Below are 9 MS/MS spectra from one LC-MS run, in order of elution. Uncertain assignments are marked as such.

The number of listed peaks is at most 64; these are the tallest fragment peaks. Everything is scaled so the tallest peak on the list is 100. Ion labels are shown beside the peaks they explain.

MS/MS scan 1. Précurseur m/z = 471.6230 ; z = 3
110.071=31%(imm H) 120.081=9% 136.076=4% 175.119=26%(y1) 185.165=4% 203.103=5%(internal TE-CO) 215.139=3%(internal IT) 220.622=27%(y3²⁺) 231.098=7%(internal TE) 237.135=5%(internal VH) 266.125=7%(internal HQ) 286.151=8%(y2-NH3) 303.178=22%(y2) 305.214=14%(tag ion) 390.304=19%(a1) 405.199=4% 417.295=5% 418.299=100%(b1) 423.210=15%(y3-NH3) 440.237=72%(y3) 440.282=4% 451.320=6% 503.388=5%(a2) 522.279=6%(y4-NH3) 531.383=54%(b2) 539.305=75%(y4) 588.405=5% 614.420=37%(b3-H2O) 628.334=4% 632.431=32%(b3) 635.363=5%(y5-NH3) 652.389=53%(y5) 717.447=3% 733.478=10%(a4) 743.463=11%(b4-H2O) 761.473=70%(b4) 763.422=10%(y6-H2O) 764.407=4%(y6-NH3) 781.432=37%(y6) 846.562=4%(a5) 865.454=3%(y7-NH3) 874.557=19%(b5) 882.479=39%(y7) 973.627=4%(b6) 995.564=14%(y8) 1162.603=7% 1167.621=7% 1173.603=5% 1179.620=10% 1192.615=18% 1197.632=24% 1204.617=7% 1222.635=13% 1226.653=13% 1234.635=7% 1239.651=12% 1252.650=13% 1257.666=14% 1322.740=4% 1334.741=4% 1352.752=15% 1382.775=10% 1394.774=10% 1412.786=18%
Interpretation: [TMTpro]-LITELVHQR
Certainty: 0.99
Peptide ends: one end was not made by the enzyme; Residues the ladder does not order: none

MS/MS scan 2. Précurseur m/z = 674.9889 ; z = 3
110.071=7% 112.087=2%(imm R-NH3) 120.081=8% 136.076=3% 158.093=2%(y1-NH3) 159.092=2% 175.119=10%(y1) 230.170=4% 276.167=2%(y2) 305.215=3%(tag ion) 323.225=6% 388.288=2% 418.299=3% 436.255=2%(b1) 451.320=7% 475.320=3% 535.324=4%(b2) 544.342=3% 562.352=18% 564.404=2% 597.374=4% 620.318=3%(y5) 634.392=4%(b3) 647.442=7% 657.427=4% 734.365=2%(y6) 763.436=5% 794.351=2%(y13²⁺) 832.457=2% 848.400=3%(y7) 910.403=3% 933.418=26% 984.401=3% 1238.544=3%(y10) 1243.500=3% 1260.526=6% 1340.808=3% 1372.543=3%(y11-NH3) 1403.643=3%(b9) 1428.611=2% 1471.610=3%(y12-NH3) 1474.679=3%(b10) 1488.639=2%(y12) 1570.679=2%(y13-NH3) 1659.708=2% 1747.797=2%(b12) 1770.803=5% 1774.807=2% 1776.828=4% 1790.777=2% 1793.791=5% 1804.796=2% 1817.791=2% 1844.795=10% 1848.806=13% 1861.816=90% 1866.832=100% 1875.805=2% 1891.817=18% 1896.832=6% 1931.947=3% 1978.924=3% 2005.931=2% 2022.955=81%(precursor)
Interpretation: [TMTpro]-MVVEC[Carbamidomethyl]VMNNAIC[Carbamidomethyl]TR plus a sodium ion in place of a proton (+21.982 Da), site not determined
Certainty: 0.40
Also possible: something unlisted - 0.60

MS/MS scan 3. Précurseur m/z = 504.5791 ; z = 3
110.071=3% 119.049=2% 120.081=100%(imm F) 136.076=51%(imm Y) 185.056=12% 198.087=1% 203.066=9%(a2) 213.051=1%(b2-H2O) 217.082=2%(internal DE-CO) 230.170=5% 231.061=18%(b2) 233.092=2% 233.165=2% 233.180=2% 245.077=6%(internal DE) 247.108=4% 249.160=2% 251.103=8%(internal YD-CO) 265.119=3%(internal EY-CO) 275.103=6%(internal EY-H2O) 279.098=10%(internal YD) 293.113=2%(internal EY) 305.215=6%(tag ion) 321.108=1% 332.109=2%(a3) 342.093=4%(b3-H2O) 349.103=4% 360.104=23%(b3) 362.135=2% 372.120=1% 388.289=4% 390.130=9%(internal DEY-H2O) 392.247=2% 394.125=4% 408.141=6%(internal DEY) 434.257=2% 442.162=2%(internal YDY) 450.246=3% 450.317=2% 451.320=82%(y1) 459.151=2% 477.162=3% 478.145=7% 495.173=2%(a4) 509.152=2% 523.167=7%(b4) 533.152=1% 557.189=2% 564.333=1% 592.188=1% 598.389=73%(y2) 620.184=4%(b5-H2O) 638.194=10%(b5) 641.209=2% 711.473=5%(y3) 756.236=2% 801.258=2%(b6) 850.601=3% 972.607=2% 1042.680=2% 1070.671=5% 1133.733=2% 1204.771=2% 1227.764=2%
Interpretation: DDEYDYLFK[TMTpro]
Certainty: 0.99
Residues the ladder does not order: none

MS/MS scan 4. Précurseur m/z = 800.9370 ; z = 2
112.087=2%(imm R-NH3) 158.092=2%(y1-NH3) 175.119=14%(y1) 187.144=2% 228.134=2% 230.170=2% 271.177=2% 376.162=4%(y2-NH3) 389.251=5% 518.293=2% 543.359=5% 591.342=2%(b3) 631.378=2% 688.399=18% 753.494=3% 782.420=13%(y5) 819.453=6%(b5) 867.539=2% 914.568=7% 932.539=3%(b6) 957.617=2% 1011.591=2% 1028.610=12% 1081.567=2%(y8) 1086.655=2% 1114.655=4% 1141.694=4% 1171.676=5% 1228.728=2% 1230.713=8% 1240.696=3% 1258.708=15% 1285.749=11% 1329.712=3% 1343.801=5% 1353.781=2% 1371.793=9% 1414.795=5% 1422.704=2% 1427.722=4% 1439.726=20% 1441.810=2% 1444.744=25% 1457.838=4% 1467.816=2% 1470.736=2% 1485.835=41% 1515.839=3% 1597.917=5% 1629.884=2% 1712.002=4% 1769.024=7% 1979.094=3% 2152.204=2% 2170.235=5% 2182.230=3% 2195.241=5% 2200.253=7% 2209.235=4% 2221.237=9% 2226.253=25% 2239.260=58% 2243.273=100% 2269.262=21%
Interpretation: [TMTpro]-SQAIDLLYW[Dioxidation]R
Certainty: 0.40
Also possible: something unlisted - 0.60

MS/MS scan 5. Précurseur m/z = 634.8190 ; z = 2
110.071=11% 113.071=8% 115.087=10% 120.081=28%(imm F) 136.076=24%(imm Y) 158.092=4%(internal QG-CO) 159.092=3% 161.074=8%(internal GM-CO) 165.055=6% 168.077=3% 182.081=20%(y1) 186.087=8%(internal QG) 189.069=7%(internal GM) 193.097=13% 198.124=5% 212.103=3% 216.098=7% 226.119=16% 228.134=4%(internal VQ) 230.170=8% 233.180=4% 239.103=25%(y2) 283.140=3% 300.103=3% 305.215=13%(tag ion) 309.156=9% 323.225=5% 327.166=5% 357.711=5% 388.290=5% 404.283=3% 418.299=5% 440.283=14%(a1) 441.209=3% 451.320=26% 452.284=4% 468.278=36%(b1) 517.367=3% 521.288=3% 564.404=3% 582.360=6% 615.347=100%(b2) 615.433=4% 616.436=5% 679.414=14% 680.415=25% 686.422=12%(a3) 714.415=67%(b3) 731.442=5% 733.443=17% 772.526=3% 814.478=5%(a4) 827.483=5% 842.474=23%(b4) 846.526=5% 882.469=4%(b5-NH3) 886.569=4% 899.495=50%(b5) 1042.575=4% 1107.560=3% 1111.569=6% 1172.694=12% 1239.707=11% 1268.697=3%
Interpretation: [TMTpro]-YFVQGMGY
Certainty: 0.99
Peptide ends: one end was not made by the enzyme; Residues the ladder does not order: none

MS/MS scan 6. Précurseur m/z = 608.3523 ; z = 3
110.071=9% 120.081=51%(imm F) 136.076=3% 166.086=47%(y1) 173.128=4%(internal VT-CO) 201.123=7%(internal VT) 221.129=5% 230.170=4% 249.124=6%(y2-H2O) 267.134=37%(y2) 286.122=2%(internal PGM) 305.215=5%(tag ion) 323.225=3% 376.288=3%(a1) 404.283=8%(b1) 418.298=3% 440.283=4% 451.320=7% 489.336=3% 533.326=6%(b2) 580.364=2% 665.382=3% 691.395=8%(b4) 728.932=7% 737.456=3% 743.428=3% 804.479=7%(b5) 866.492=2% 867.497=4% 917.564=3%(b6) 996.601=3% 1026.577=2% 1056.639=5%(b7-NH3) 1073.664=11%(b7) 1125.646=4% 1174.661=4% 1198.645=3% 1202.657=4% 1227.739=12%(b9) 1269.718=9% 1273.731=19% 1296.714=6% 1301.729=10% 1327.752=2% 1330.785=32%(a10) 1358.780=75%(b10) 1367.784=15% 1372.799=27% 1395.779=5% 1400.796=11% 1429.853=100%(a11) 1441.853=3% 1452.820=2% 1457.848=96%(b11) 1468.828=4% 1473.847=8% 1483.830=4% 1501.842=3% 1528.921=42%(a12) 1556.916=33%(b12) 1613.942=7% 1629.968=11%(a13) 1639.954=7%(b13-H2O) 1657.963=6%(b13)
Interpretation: [TMTpro]-VETGILRPGMVVTF
Certainty: 0.99
Peptide ends: one end was not made by the enzyme; Residues the ladder does not order: T3-G4, P8-G9

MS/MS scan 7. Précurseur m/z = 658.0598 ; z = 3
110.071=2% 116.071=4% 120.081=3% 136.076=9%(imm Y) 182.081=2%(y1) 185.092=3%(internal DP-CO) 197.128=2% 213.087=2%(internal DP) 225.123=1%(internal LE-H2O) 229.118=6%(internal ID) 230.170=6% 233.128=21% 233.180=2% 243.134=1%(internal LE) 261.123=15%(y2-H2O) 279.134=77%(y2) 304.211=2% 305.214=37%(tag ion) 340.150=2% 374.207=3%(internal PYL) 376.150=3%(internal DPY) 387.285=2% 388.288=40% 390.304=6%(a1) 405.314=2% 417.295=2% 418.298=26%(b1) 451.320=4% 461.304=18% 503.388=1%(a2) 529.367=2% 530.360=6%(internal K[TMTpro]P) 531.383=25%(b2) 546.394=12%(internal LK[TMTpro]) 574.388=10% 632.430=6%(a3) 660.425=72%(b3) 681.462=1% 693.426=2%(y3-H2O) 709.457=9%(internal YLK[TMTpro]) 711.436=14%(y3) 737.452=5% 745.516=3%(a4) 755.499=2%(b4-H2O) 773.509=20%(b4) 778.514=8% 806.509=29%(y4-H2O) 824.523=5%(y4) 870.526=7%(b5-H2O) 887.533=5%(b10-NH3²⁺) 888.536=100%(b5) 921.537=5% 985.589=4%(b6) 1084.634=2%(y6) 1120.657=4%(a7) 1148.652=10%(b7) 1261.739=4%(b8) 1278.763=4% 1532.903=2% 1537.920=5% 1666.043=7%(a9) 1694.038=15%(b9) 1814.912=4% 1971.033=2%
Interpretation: [TMTpro]-LLEIDPYLK[TMTpro]PY
Certainty: 0.99
Protein's organism: Rattus norvegicus; Peptide ends: one end was not made by the enzyme; Residues the ladder does not order: none

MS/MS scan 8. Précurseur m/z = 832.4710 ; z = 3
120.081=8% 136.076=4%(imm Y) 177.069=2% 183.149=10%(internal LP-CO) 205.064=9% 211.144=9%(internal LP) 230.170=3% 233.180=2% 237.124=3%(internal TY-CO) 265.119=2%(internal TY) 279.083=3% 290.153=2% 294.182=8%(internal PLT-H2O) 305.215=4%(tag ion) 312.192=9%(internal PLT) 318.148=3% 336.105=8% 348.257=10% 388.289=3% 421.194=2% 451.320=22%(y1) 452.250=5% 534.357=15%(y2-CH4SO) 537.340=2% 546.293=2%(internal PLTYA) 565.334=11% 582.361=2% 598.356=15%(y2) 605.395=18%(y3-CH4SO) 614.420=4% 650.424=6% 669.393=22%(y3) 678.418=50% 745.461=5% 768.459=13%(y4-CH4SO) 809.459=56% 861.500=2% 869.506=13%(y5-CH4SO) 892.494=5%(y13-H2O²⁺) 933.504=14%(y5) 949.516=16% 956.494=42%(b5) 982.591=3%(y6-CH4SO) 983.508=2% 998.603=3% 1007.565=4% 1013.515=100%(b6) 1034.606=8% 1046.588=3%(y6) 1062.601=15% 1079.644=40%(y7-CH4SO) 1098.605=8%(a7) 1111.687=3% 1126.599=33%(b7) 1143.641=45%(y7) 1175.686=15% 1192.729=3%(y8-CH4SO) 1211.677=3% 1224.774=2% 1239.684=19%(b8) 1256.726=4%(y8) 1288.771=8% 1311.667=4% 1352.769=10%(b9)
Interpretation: [TMTpro]-M[Dioxidation]LLMMGLLLPLTYAM[Oxidation]K[TMTpro]
Certainty: 0.65
Also possible: [TMTpro]-MLLM[Dioxidation]MGLLLPLTYAM[Oxidation]K[TMTpro] - 0.15; [TMTpro]-MLLMM[Dioxidation]GLLLPLTYAM[Oxidation]K[TMTpro] - 0.05

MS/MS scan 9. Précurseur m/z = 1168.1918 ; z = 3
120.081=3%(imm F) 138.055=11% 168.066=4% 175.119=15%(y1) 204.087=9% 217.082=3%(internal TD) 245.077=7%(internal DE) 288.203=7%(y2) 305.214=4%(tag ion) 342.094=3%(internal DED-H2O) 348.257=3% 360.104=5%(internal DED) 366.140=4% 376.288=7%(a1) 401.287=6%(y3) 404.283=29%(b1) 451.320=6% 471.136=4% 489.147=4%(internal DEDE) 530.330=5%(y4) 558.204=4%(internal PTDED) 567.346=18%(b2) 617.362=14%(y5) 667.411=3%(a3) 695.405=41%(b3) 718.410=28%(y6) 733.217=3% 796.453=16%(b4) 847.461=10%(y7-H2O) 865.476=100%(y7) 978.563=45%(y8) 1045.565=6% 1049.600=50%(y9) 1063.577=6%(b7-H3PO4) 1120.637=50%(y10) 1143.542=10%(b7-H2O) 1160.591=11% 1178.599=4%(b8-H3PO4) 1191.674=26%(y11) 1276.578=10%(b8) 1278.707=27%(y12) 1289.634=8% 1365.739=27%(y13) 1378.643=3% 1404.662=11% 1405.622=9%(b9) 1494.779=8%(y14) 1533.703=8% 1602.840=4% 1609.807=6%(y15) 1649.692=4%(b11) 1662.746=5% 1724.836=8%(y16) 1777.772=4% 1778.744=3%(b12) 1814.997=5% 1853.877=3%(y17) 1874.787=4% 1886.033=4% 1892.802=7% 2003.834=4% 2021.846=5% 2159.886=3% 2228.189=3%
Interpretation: [TMTpro]-VYQTS[Phospho]PTDEDEEDDESSAAALFTSELLR
Certainty: 0.98
Protein's organism: Rattus norvegicus; Residues the ladder does not order: S5-D8, D10-E11

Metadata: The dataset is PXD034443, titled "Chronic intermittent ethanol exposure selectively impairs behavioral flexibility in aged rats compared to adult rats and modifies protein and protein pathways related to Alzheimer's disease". Sampled organism(s): Rattus norvegicus. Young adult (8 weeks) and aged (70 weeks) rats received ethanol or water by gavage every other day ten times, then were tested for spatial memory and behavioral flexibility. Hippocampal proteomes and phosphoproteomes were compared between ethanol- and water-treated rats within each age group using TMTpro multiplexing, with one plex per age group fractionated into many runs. The sample: material: hippocampus; time: young adult (8 weeks old at start); tmt mix: ethanol gavage and water gavage rats; fraction: 11. The protein sample was treated with trypsin for digestion. Spectra from Q Exactive HF.